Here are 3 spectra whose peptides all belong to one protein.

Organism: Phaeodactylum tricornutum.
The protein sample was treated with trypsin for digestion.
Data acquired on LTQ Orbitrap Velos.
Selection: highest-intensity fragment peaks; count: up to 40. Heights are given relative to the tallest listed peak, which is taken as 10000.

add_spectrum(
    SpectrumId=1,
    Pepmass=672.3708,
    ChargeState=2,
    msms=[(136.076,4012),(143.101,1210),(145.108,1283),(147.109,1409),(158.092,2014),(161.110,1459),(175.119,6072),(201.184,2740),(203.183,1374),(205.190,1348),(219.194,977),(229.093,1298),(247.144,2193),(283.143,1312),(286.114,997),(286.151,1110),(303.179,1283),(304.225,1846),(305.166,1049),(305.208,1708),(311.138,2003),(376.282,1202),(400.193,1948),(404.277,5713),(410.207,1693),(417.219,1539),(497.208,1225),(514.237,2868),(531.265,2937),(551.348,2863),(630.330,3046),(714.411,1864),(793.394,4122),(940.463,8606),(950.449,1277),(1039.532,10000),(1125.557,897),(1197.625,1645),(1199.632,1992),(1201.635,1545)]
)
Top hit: [+304.2054]-VFYVNNGAR
Posterior probability: 99%
Matched peaks:
- y1+, 175.119
- y3+, 303.179
- y4+, 417.219
- y5+, 531.265
- y6+, 630.330
- y7+, 793.394
- y8+, 940.463
- b1+, 404.277
- b2+, 551.348
- b3+, 714.411
- y1-NH3+, 158.092
- y3-NH3+, 286.151
- y4-NH3+, 400.193
- y5-NH3+, 514.237
- a1+, 376.282
- internal NN, 229.093
- internal FY-CO, 283.143
- internal NNG, 286.114
- internal FY, 311.138
- internal FYV, 410.207
- imm. Y, 136.076

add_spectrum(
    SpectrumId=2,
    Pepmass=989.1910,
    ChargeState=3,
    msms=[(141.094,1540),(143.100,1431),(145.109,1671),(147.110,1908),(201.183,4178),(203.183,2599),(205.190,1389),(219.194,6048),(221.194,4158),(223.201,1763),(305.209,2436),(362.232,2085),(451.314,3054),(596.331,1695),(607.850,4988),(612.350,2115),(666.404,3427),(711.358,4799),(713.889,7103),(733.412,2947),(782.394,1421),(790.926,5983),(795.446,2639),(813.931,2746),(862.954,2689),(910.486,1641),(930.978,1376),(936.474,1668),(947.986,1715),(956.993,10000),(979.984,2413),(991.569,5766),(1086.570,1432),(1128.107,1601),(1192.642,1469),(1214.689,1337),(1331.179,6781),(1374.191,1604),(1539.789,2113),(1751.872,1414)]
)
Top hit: [+304.2054]-GYADAK[+304.2054]PDAEFSNPVESQK[+304.2054]
Posterior probability: 99%
Matched peaks:
- y1+, 451.314
- y3+, 666.404
- y4+, 795.446
- y6+, 991.569
- y8+, 1192.642
- y11+, 1539.789
- y13+, 1751.872
- y15++, 1128.107
- b1+, 362.232
- b3+, 596.331
- b4+, 711.358
- b5+, 782.394
- b6+, 1214.689
- b6++, 607.850
- b8++, 713.889
- b10++, 813.931
- b12++, 930.978
- whole tag, 305.209

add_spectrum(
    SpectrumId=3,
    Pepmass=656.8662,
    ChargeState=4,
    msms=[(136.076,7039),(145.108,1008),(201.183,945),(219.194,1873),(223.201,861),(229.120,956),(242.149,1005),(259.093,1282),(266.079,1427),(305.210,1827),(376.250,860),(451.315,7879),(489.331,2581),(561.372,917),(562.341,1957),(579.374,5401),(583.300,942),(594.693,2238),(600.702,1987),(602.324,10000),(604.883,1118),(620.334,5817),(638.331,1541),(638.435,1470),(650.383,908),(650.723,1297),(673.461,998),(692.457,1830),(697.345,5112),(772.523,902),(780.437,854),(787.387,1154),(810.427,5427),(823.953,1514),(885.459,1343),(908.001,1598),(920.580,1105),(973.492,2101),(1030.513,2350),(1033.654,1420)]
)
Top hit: [+304.2054]-YDNLYGPTYTVLDLLQK[+304.2054]
Posterior probability: 99%
Matched peaks:
- y1+, 451.315
- y2+, 579.374
- y3+, 692.457
- y5+, 920.580
- y6+, 1033.654
- y13++, 908.001
- b2+, 583.300
- b3+, 697.345
- b4+, 810.427
- b5+, 973.492
- b6+, 1030.513
- y2-NH3+, 562.341
- internal LQ, 242.149
- imm. Y, 136.076
- whole tag, 305.210

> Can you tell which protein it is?
Geranylgeranyl diphosphate reductase, chloroplastic (PTTT1_LOCUS1495, A0A8J9T4A5).

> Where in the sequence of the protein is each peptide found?
YDNLYGPTYTVLDLLQK (270-286), VFYVNNGAR (287-295), GYADAKPDAEFSNPVESQK (342-360).

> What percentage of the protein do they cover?
45/362 residues (12%).